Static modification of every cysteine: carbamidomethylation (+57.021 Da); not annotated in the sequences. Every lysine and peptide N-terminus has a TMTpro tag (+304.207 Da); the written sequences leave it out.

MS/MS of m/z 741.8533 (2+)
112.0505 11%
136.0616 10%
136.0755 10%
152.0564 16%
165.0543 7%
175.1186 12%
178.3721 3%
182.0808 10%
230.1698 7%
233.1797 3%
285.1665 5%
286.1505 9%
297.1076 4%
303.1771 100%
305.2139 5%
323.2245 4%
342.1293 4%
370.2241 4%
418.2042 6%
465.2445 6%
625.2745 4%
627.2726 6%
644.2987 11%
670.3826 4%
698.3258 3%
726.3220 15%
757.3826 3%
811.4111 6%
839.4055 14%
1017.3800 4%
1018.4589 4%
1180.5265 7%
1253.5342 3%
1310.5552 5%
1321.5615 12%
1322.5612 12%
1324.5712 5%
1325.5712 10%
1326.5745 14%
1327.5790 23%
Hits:
- CCTLPEDQR, 99%
Theoretical neutral mass: 1481.6927 Da
Error: -0.5 ppm
Intensity explained: 55%
Bonds covered: 7 of 8
Protein: Albumin (Alb, P07724)
Residues: 461-469
Taxon: Mus musculus
Measured neutral mass: 1481.692 Da
Order not shown by the fragments: P5-E6
Fragment ions: 175.1186 -> y1 | 303.1771 -> y2 | 418.2042 -> y3 | 644.2987 -> y5 | 757.3826 -> y6 | 1018.4589 -> y8 | 465.2445 -> b1 | 625.2745 -> b2 | 726.3220 -> b3 | 839.4055 -> b4 | 1180.5265 -> b7 | 285.1665 -> y2-H2O | 286.1505 -> y2-NH3 | 627.2726 -> y5-NH3 | 698.3258 -> a3 | 811.4111 -> a4 | 342.1293 -> PED internal | 305.2139 -> tag ion

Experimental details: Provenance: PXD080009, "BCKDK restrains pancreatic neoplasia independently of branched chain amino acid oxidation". Source species: Mus musculus. Mouse pancreas tissue from a KRAS G12D PanIN model was analysed to study the role of BCKDK and BCKDH complex loss in pancreatic neoplasia. Phosphopeptides were enriched and quantified with TMT 16-plex labelling. Experimental condition: material: pancreas tissue; extract: phosphopeptide enrichment (Fe-NTA). For digestion, trypsin was used. Spectra from Orbitrap Fusion Lumos, fragmentation method HCD.